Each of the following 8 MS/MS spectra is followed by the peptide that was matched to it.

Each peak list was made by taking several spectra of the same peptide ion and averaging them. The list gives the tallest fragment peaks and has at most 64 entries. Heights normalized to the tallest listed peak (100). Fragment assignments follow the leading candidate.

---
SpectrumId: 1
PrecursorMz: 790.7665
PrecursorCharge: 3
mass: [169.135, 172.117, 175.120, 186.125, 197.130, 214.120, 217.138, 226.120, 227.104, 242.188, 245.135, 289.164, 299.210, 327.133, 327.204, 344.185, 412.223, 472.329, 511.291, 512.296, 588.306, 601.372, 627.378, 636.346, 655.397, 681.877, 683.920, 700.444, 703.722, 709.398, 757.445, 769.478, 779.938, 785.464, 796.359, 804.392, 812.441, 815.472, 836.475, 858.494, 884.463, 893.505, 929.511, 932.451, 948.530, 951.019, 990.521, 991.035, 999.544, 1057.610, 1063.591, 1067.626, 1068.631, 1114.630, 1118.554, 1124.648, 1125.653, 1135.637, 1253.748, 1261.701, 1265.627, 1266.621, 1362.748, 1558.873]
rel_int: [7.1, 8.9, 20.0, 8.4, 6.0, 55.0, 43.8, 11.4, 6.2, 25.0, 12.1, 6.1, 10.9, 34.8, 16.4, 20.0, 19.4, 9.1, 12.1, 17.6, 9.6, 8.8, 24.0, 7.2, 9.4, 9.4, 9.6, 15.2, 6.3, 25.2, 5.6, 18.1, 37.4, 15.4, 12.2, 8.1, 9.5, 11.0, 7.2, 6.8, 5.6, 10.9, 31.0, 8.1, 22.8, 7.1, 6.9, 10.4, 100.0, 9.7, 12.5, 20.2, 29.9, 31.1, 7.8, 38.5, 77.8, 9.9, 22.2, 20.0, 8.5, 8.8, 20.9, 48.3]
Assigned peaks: 999.544 = y18(2+) | 1558.873 = y14 | 217.138 = a2 | 779.938 = y14(2+) | 327.133 = int(PDN) | 1114.630 = y10 | 929.511 = y8 | 709.398 = y19(3+) | 242.188 = int(LK) | 1362.748 = y12 | 1261.701 = y11 | 175.120 = y1 | 700.444 = y6 | 1063.591 = y19(2+) | 245.135 = b2 | 815.472 = y7 | 893.505 = y16(2+) | 991.035 = y18-NH3(2+) | 1057.610 = y9 | 812.441 = b7 | 681.877 = y12(2+) | 472.329 = y4 | 601.372 = y5 | 186.125 = int(GK) | 636.346 = int(PDNLPV) | 836.475 = y15(2+) | 169.135 = int(PV-CO) | 951.019 = y17(2+) | 197.130 = int(PV)
Putative peptide: MLKPDNLPVTFGKNDVEIIAR [0.99]
Share of listed intensity explained: 51%

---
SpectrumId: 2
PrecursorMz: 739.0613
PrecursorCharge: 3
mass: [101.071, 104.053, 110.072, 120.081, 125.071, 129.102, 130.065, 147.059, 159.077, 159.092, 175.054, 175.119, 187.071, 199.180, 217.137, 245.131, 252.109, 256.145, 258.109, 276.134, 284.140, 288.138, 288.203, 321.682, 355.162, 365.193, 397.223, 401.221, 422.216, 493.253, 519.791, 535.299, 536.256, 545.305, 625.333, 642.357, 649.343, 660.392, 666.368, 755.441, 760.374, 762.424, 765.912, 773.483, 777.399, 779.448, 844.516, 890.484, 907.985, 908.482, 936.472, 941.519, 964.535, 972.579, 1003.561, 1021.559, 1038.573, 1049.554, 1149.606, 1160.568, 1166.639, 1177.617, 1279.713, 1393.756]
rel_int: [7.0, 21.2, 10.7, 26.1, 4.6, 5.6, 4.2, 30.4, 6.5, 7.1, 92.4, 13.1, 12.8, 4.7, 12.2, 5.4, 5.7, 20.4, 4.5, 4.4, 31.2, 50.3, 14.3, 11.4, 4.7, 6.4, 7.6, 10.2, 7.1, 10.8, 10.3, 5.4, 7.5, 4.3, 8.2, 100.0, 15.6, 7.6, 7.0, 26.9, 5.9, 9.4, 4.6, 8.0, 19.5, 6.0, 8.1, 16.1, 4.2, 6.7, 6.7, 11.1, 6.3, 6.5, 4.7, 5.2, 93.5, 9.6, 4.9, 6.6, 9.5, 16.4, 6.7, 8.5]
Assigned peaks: 642.357 = y5 | 1038.573 = y8 | 284.140 = int(PW) | 755.441 = y6 | 104.053 = Imm-M | 256.145 = int(PW-CO) | 1177.617 = b10 | 288.203 = y2 | 175.119 = y1 | 321.682 = y5(2+) | 941.519 = y7 | 493.253 = int(HNLQ) | 110.072 = Imm-H | 519.791 = y8(2+) | 1049.554 = b9 | 1166.639 = y9 | 1393.756 = y11 | 625.333 = y5-NH3 | 397.223 = int(PWL) | 159.092 = Imm-W | 101.071 = Imm-Q | 936.472 = b8 | 908.482 = y15(2+) | 1279.713 = y10 | 1160.568 = b10-NH3 | 365.193 = int(IHN) | 252.109 = int(HN) | 1021.559 = y17(2+) | 1149.606 = y9-NH3 | 355.162 = int(PQE) | 765.912 = y12(2+) | 258.109 = int(QE) | 545.305 = y4
Putative peptide: [Acetyl]-MIIGN[Deamidated]IHNLQPWLPQELR [0.95]
Share of listed intensity explained: 55%

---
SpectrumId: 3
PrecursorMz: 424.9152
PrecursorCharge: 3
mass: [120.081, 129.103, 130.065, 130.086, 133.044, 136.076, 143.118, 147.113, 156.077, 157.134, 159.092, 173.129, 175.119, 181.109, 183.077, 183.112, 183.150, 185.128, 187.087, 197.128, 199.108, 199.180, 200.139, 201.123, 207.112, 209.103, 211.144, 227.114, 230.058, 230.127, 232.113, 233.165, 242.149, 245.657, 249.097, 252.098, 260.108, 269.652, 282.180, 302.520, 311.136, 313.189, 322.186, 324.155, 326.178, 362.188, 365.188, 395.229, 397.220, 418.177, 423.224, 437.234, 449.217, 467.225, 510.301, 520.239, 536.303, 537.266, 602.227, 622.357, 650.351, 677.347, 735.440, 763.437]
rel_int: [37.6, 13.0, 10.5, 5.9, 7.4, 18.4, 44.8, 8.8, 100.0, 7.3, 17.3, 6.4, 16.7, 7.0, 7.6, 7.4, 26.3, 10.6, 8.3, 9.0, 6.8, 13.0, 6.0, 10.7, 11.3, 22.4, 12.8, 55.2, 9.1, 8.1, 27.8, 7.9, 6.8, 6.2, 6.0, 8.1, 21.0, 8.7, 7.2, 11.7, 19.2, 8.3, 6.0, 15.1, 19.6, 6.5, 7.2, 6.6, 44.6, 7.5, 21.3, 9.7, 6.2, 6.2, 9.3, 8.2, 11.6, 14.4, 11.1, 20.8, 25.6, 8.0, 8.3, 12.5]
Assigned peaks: 156.077 = y1 | 227.114 = y2 | 397.220 = y4 | 183.150 = a2 | 650.351 = b6 | 209.103 = y2-H2O | 423.224 = int(PPEV) | 622.357 = a6 | 326.178 = y3 | 324.155 = int(PPE) | 537.266 = int(PPEVN) | 211.144 = b2 | 763.437 = b7 | 536.303 = b5 | 437.234 = b4 | 510.301 = y5 | 735.440 = a7 | 242.149 = int(AVA)
Putative peptide: LPPEVNLIAVAH [0.99]
Share of listed intensity explained: 46%

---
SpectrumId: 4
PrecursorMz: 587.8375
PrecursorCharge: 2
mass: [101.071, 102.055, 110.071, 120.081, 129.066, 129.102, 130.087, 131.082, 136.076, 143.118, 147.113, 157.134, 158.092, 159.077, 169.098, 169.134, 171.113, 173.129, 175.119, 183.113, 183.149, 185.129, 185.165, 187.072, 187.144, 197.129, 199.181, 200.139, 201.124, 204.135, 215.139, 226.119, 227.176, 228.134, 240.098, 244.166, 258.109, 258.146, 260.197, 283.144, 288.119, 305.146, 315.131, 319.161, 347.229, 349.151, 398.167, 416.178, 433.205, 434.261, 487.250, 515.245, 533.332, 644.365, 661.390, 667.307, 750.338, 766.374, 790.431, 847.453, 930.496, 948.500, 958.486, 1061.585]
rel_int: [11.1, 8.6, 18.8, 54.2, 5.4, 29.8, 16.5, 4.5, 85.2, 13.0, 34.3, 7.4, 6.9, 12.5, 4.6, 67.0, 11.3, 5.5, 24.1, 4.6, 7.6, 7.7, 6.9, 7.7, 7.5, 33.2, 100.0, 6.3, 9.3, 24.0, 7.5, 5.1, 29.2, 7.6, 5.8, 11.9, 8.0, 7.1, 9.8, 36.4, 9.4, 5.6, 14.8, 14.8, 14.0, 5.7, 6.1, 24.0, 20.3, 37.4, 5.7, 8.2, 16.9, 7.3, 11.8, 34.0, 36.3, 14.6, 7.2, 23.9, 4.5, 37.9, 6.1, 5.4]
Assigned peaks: 199.181 = a2 | 948.500 = y9 | 434.261 = y4 | 147.113 = y1 | 129.102 = y1-H2O | 227.176 = b2 | 416.178 = int(TGEQ) | 847.453 = y8 | 533.332 = y5 | 130.087 = y1-NH3 | 315.131 = int(GEQ) | 347.229 = y3 | 661.390 = y6 | 101.071 = Imm-Q | 260.197 = y2 | 288.119 = int(TGE) | 102.055 = Imm-E | 644.365 = y6-NH3 | 790.431 = y7 | 1061.585 = y10 | 930.496 = y9-H2O
Putative peptide: LLTGEQVSSLK [0.99]
Share of listed intensity explained: 40%

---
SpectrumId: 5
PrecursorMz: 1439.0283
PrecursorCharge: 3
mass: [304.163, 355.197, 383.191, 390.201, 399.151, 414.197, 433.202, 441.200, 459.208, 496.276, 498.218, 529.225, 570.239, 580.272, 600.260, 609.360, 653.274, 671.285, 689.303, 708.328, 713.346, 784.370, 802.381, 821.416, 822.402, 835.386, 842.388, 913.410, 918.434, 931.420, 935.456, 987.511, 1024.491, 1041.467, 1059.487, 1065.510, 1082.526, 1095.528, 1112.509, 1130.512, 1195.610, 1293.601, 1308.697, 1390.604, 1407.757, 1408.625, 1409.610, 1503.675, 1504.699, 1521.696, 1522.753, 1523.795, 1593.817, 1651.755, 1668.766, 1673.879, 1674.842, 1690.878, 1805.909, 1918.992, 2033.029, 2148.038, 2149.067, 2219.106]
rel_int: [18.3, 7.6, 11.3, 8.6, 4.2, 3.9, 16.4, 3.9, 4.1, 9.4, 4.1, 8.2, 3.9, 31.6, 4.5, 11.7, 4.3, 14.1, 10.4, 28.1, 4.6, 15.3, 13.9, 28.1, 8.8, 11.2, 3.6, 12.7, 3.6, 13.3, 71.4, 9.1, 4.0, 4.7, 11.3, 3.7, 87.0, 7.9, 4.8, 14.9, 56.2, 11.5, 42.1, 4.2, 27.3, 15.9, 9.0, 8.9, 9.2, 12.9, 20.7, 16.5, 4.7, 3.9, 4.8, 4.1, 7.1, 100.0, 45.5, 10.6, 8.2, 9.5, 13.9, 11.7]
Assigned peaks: 1690.878 = y14 | 1082.526 = y8 | 935.456 = y7 | 1195.610 = y9 | 1805.909 = y15 | 1308.697 = y10 | 580.272 = y4 | 821.416 = y6 | 708.328 = y5 | 1407.757 = y11 | 304.163 = y2 | 433.202 = y3 | 784.370 = b7-H2O | 671.285 = b6-H2O | 802.381 = b7 | 2149.067 = y18 | 931.420 = b8 | 913.410 = b8-H2O | 609.360 = int(PADVLL) | 383.191 = int(PADV) | 1918.992 = y16 | 689.303 = b6 | 496.276 = int(PADVL) | 1409.610 = b12 | 390.201 = int(FLE) | 1593.817 = y13 | 399.151 = int(DPAD) | 459.208 = b4 | 1673.879 = y14-NH3 | 441.200 = b4-H2O | 570.239 = b5-H2O | 1651.755 = b14-H2O | 1065.510 = y8-NH3 | 918.434 = y7-NH3
Putative peptide: LTEDETLEQ[Deamidated]AYDIFLELAADN[Deamidated]LDPADVLLFNLQFEER [0.99]
Share of listed intensity explained: 74%

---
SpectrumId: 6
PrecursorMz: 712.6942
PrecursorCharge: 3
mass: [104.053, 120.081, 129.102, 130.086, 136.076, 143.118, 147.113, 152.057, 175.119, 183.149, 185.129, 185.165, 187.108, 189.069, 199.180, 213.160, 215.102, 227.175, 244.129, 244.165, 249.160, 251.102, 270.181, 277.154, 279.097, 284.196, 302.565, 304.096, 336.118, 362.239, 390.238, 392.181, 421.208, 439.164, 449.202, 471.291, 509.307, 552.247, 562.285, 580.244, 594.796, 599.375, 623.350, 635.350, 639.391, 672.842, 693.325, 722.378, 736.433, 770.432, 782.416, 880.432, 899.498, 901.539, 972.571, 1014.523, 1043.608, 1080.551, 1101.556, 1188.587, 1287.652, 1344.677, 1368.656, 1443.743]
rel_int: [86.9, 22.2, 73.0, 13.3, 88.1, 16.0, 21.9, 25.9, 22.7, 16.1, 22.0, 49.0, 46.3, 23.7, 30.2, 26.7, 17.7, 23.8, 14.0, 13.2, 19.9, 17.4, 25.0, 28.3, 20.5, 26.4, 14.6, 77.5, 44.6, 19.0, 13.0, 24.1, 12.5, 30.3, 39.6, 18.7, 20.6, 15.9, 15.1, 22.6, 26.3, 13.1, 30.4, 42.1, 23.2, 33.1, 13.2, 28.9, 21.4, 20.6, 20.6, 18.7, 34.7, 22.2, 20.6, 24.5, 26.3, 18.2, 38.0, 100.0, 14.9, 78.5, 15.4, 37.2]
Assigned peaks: 1188.587 = y10 | 136.076 = Imm-Y | 104.053 = Imm-M | 1344.677 = y12 | 304.096 = b3 | 129.102 = y1-H2O | 185.165 = int(IV-CO) | 187.108 = int(VS) | 336.118 = int(GDY) | 449.202 = int(GDYL) | 1101.556 = y9 | 1443.743 = y13 | 899.498 = y7 | 672.842 = y12(2+) | 623.350 = y5 | 199.180 = int(LI-CO) | 722.378 = y13(2+) | 277.154 = int(YL) | 213.160 = int(IV) | 594.796 = y10(2+) | 270.181 = int(IVG) | 1014.523 = y8 | 392.181 = int(DYL) | 227.175 = int(LI) | 189.069 = b2 | 580.244 = b5 | 120.081 = Imm-F | 147.113 = y1 | 736.433 = y6 | 509.307 = y4 | 279.097 = int(DY) | 249.160 = int(YL-CO) | 362.239 = y3 | 251.102 = int(DY-CO) | 552.247 = a5 | 1287.652 = y11 | 244.129 = int(GVS) | 130.086 = y1-NH3 | 693.325 = b6 | 390.238 = int(YLI)
Putative peptide: MGDYLIVGVSSDYLNFSKK [0.99]
Share of listed intensity explained: 74%

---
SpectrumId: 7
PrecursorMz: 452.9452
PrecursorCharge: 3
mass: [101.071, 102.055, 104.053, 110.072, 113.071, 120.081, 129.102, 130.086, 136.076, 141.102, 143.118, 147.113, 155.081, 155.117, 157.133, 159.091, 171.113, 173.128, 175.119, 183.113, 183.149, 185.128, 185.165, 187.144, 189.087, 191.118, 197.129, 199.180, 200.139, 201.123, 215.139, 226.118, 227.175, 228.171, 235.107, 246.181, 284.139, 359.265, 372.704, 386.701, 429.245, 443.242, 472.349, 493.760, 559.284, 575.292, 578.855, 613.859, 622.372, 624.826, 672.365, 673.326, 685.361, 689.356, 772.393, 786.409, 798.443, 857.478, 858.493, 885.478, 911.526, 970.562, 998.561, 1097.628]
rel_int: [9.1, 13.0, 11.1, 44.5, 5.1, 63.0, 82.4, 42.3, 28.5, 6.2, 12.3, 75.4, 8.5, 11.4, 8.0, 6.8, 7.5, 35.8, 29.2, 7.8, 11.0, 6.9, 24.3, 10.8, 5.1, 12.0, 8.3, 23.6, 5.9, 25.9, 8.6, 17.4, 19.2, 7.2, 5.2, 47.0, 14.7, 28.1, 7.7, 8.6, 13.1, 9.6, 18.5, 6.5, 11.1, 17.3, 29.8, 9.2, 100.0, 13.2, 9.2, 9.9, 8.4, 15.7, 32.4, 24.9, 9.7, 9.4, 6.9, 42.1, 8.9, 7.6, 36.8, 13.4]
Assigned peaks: 622.372 = y11(2+) | 129.102 = y1-H2O | 147.113 = y1 | 246.181 = y2 | 130.086 = y1-NH3 | 885.478 = b8 | 998.561 = b9 | 173.128 = a2 | 578.855 = y10(2+) | 359.265 = y3 | 201.123 = b2 | 786.409 = b7 | 199.180 = int(IL-CO) | 227.175 = int(IL) | 472.349 = y4 | 443.242 = b8(2+) | 857.478 = a8 | 672.365 = b6 | 613.859 = y11-NH3(2+) | 183.113 = b2-H2O | 970.562 = a9 | 228.171 = y2-H2O | 858.493 = a8 13C
Putative peptide: LSSRLDNVILVK [0.99]
Share of listed intensity explained: 55%

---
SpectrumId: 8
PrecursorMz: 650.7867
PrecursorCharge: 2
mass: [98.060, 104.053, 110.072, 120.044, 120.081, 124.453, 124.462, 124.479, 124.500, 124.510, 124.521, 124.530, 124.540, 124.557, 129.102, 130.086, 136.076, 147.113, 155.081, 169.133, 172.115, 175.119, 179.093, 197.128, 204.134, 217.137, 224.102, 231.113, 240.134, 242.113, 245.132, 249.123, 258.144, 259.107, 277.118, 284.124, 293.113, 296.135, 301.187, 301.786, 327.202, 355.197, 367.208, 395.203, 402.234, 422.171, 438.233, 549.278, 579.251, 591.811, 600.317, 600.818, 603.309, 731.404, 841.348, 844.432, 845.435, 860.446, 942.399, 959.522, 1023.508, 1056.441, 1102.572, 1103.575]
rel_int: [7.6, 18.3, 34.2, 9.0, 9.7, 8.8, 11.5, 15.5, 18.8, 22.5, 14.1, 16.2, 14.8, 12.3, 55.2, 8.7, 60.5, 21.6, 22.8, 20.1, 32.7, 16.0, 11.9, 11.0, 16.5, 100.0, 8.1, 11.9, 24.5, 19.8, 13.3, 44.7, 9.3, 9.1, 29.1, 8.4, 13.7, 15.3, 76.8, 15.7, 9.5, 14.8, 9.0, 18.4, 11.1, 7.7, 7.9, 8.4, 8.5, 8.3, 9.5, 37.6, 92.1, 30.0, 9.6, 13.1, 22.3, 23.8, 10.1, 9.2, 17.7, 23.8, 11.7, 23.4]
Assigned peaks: 217.137 = a2 | 136.076 = Imm-Y | 129.102 = y1-H2O | 1056.441 = y8 | 147.113 = y1 | 104.053 = Imm-M | 245.132 = b2 | 942.399 = y7 | 841.348 = y6 | 258.144 = y2-NH3 | 130.086 = y1-NH3 | 438.233 = y3
Putative peptide: MINTC[Carbamidomethyl]NEYQK [0.99]
Share of listed intensity explained: 25%

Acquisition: Species of origin: Escherichia coli. Fragmented using HCD.